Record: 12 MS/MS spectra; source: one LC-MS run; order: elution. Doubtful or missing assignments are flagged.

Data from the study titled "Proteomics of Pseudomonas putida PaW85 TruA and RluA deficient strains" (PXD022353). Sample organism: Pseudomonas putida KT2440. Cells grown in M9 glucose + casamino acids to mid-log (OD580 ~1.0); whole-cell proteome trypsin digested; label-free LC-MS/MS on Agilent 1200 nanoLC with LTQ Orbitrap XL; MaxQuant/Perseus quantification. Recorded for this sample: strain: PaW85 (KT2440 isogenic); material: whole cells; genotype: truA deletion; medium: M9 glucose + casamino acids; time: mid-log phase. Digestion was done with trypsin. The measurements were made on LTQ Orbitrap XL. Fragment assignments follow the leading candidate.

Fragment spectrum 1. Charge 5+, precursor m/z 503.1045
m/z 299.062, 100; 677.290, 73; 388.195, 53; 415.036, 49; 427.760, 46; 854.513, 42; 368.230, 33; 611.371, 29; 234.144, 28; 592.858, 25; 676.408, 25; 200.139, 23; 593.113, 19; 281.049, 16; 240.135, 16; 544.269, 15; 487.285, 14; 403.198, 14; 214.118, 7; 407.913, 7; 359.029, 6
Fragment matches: 487.285: y5, 854.513: y9, 427.760: y9^2, 611.371: y13^2, 407.913: y13^3, 676.408: y22^3, 214.118: b3, 240.135: int PAA, 368.230: int AAKP
Sequence: AAAAAKPAAKPAAKAPAAKPAAKPAATK with an M+1 precursor
Probability: 60%
Measured neutral mass: 2510.486 Da (M+1 peak)

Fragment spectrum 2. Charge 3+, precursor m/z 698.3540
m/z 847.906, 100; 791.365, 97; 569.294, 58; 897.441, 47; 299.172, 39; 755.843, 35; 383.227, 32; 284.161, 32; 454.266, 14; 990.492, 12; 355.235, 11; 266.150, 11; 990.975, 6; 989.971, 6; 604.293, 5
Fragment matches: 604.293: y9^2, 755.843: y12^2, 791.365: y13^2, 847.906: y14^2, 897.441: y15^2, 299.172: b3
Sequence: IGQVLASTDEQQRAEQYR with an M+1 precursor
Probability: 90%
Measured neutral mass: 2092.040 Da (M+1 peak)

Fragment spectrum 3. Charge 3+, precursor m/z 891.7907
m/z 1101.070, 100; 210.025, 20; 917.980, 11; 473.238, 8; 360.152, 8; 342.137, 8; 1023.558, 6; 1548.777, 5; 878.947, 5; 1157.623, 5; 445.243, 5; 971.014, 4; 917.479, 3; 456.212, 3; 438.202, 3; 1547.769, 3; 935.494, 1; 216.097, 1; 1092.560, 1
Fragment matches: 1023.558: y9, 878.947: y15^2, 935.494: y16^2, 971.014: y17^2, 1101.070: y19^2, 1157.623: y20^2, 360.152: b4, 473.238: b5, 917.479: b9, 1092.560: y19-NH3^2, 342.137: b4-H2O, 456.212: b5-NH3, 445.243: a5, 216.097: int SQ
Sequence: SGSQLPYAITTPYRN(deam)TIPVTHEAR
Probability: 85%
Measured neutral mass: 2672.350 Da

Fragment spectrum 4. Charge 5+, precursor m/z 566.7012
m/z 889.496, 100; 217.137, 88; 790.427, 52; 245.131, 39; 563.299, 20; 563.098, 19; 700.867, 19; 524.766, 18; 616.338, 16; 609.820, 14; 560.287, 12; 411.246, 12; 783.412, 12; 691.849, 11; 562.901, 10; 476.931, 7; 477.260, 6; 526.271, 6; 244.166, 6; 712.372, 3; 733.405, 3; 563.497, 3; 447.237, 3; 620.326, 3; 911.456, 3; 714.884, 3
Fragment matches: 411.246: y3, 526.271: y4, 712.372: y6, 783.412: y7, 911.456: y8, 524.766: y9^2, 560.287: y10^2, 609.820: y11^2, 714.884: y13^2, 476.931: y13^3, 733.405: y21^3, 700.867: b13^2, 447.237: y8-H2O^2, 691.849: b13-H2O^2, 562.901: precursor-H2O^5, 563.098: precursor-NH3^5, 563.299: precursor-NH3^5 M+1, 563.497: precursor-NH3^5 M+2
Sequence: EMEKIVEAIKGGDPLVAHQASVDHVR with an M+1 precursor
Probability: 90%
Measured neutral mass: 2828.470 Da (M+1 peak)

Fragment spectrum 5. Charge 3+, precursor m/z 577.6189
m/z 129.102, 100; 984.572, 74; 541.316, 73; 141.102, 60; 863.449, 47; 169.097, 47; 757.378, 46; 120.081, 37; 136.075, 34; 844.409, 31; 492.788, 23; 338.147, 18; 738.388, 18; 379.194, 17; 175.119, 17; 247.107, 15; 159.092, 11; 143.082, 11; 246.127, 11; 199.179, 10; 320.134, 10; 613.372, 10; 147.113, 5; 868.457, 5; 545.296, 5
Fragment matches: 175.119: y1, 545.296: y4, 757.378: y6, 379.194: y6^2, 844.409: y7, 143.082: b2
Sequence: AAEMELIQSPDQELR with an M+1 precursor
Probability: 90%
Measured neutral mass: 1729.835 Da (M+1 peak)

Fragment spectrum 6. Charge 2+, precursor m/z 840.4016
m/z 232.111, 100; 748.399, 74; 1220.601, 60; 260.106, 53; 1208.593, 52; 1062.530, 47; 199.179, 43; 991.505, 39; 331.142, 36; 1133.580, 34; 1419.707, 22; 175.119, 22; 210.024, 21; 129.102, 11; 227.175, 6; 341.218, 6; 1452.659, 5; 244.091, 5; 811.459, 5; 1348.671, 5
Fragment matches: 175.119: y1, 748.399: y6, 991.505: y8, 1062.530: y9, 1133.580: y10, 1220.601: y11, 1348.671: y12, 1419.707: y13, 260.106: b2, 331.142: b3, 232.111: a2
Sequence: C(cam)VAQSAAGWPAYLER with an M+1 precursor
Probability: 99%
Measured neutral mass: 1678.789 Da (M+1 peak)

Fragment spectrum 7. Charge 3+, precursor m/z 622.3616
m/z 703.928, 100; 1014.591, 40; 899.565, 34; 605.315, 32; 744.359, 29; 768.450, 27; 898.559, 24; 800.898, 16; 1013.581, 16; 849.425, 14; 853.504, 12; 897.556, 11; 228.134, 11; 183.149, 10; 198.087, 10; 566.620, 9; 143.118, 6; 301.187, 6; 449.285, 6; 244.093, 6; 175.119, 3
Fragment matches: 175.119: y1, 897.556: y8, 449.285: y8^2, 703.928: y13^2, 768.450: y14^2, 853.504: y16^2, 198.087: b3-H2O, 898.559: y8 M+1
Sequence: ASGLEPALLDRLALTPAR with an M+1 precursor
Probability: 90%
Measured neutral mass: 1864.063 Da (M+1 peak)

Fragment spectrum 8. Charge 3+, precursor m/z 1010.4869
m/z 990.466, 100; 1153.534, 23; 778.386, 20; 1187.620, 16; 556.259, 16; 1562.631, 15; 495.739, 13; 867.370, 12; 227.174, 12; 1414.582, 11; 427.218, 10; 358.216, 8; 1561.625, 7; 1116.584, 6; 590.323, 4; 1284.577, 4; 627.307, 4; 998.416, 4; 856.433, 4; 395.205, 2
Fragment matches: 590.323: y5, 778.386: y7, 990.466: y9, 495.739: y9^2, 1153.534: y10, 1284.577: y11, 856.433: b8, 1116.584: b10, 1187.620: b11, 227.174: int LL, 427.218: int PTVE, 556.259: int PTVEE
Sequence: LVQAGC(cam)NLLFAPTVEEMYPDGMSVQTR with an M+3 precursor
Probability: 90%
Measured neutral mass: 3028.439 Da (M+3 peak)

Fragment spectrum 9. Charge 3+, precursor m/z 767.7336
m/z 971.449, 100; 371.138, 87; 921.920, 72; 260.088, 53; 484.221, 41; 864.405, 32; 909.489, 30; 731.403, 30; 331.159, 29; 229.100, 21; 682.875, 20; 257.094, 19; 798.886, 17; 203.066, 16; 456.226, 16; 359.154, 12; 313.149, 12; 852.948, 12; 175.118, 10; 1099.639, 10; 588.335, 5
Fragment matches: 588.335: y6, 1099.639: y11, 682.875: y13^2, 731.403: y14^2, 852.948: y16^2, 909.489: y17^2, 257.094: b2, 371.138: b3, 484.221: b4, 798.886: b14-H2O^2, 229.100: a2, 456.226: a4
Sequence: C(pyrocam)INLLENPHQGEILVAGEALK
Probability: 40%
Measured neutral mass: 2300.179 Da

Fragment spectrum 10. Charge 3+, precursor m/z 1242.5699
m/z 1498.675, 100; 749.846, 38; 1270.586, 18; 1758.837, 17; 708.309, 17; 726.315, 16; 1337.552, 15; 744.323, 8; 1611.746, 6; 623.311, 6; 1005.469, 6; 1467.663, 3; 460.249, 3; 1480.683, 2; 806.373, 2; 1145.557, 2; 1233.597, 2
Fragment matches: 460.249: y4, 623.311: y5, 1270.586: y12, 1498.675: y14, 749.846: y14^2, 1611.746: y15, 806.373: y15^2, 1758.837: y16, 744.323: b7, 1337.552: b12, 1480.683: y14-H2O, 726.315: b7-H2O
Sequence: STPNSWAPMSYDPAM(ox)NTVFLPMGSSSTDIYGVER with an M+1 precursor
Probability: 35%
Next best: STPNSWAPMSYDPSMNTVFLPMGSSSTDIYGVER with an M+1 precursor (15%)
Measured neutral mass: 3724.688 Da (M+1 peak)

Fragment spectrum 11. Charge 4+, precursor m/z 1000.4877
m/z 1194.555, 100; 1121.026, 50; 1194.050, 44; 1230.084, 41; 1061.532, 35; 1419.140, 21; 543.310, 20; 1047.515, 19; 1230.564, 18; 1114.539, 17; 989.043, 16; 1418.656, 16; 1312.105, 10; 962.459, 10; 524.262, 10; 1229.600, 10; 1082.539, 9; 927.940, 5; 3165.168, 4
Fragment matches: 524.262: y3, 1082.539: y8, 1121.026: y18^2, 1194.555: y19^2, 1230.084: y20^2, 1419.140: y24^2, 962.459: b9, 1061.532: b10
Sequence: DSFGLKEANVVGGTYAFTDN(deam)LSTSLYYSKVEDYWR with an M+2 precursor
Probability: 50%
Next best: DSFGLKEANVVGGTYAFTDNLSTSLYYSKVEDYWR with an M+3 precursor (5%)
Measured neutral mass: 3997.922 Da (M+2 peak)

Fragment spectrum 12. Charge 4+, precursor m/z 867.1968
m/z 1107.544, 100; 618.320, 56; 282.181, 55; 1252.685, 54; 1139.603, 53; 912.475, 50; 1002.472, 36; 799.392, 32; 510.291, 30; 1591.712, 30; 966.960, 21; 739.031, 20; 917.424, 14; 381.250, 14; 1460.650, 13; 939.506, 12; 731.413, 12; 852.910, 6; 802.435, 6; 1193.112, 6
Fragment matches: 618.320: y7, 802.435: y9, 939.506: y10, 1591.712: y15, 852.910: y16^2, 917.424: y17^2, 966.960: y18^2, 1002.472: y19^2, 1107.544: y21^2, 799.392: b9, 912.475: b10, 1139.603: b13, 1252.685: b14, 282.181: int PIA, 381.250: int GLPI, 510.291: int PIAVE
Sequence: GKGN(deam)GALEALVAGLPIAVEIMDYNEHAIGAGTNAK
Probability: 80%
Measured neutral mass: 3464.758 Da